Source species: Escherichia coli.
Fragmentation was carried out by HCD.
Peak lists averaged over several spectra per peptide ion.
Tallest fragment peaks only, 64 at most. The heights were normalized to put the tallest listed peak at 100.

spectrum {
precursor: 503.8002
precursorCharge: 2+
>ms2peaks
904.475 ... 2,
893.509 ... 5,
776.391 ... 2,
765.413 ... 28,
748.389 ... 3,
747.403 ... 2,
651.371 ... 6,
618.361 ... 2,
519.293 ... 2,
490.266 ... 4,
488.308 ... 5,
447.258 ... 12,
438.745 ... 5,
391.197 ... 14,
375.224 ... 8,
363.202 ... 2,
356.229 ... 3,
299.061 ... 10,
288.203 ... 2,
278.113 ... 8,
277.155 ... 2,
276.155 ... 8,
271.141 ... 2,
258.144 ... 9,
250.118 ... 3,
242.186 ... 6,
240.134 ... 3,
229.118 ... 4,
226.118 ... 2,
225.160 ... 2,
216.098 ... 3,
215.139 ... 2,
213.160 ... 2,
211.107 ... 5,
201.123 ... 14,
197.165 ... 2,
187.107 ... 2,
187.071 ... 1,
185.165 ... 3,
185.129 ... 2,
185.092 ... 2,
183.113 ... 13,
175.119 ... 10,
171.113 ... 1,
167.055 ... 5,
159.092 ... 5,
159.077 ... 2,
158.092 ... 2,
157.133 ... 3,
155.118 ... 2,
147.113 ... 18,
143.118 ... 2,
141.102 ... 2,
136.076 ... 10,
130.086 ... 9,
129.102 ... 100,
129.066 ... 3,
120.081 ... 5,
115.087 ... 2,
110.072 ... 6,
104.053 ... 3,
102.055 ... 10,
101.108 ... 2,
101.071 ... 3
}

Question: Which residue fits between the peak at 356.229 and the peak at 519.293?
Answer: gap=163.064; residue=tyrosine (Y); residue mass=163.063

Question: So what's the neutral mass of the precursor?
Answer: First m/z − 1.00728, then × 2: 1005.586 Da.

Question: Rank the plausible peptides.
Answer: LKNYLVEK
Certainty: high
Alternatives: none in contention

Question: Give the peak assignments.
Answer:
101.108 → K immonium
102.055 → E immonium
129.102 → y1-H2O
130.086 → y1-NH3
136.076 → Y immonium
147.113 → y1
225.160 → b2-NH3
242.186 → b2
258.144 → y2-H2O
276.155 → y2
277.155 → y2 13C
356.229 → b3
375.224 → y3
391.197 → internal NYL
438.745 → y7-NH3^2+
447.258 → y7^2+
488.308 → y4
490.266 → internal NYLV
519.293 → b4
651.371 → y5
747.403 → y6-H2O
748.389 → y6-NH3
765.413 → y6
893.509 → y7

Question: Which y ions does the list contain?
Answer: y1, y2, y3, y4, y5, y6 and y7.

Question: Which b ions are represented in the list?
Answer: b2, b3 and b4.

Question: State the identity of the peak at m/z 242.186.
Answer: The m/z 242.186 peak is b2, meaning the first 2 residues (LK), charge 1+.

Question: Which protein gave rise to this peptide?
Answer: Fumarate hydratase class I, aerobic (fumA, P0AC33), residues 208 to 215.